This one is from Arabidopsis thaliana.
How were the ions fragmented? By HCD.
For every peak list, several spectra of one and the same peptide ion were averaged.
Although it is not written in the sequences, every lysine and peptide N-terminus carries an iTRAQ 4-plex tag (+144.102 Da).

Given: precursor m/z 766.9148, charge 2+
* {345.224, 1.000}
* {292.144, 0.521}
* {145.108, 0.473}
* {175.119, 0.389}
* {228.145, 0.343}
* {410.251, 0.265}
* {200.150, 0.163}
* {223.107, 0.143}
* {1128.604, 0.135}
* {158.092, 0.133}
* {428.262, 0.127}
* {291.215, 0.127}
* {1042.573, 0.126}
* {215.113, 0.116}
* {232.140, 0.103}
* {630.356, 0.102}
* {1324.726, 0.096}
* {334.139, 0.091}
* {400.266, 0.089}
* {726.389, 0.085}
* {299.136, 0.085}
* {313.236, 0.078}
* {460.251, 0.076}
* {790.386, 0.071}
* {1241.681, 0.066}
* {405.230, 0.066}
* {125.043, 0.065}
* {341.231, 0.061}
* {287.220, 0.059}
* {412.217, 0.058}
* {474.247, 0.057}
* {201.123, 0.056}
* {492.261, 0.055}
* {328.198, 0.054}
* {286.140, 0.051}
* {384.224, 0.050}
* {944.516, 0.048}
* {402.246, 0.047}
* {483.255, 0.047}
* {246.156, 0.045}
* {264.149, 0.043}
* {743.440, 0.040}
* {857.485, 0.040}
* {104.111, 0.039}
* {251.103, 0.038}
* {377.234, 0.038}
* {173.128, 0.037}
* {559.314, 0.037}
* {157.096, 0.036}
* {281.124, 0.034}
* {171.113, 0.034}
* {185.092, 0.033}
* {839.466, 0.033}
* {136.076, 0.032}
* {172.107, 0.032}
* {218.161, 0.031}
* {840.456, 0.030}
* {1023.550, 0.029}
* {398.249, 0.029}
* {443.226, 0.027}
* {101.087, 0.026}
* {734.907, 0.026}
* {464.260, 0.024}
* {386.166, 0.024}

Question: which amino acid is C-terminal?
Arginine (R)

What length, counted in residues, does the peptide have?
Peptide length = 13 residues.

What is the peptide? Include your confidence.
M[Oxidation]ISPSNIAVDIGR
Probability correct: 99%

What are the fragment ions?
- 345.224: y3
- 292.144: b1
- 145.108: intact tag
- 175.119: y1
- 1128.604: y11
- 158.092: y1-NH3
- 428.262: b3-CH4SO
- 215.113: y2-NH3
- 232.140: y2
- 630.356: y6
- 726.389: b6-CH4SO
- 299.136: PSN internal
- 460.251: y4
- 790.386: b6
- 1241.681: y12
- 405.230: b2
- 341.231: b2-CH4SO
- 412.217: PSNI internal
- 474.247: b3-H2O
- 201.123: IS internal
- 492.261: b3
- 328.198: y3-NH3
- 286.140: AVD internal
- 944.516: y9
- 483.255: PSNIA internal
- 264.149: a1
- 743.440: y7
- 857.485: y8
- 377.234: a2
- 173.128: IS-CO internal
- 559.314: y5
- 157.096: SP-CO internal
- 281.124: PSN-H2O internal
- 171.113: AV internal
- 185.092: SP internal
- 839.466: y8-H2O
- 840.456: y8-NH3
- 1023.550: y10-H2O
- 443.226: y4-NH3
- 734.907: prec-CH4SO++
- 464.260: a3
- 386.166: SPSN internal

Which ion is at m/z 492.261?
Ion b3 is the peak at m/z 492.261: the first 3 residues (MIS), charge 1+.

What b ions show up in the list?
b1, b2, b3 and b6.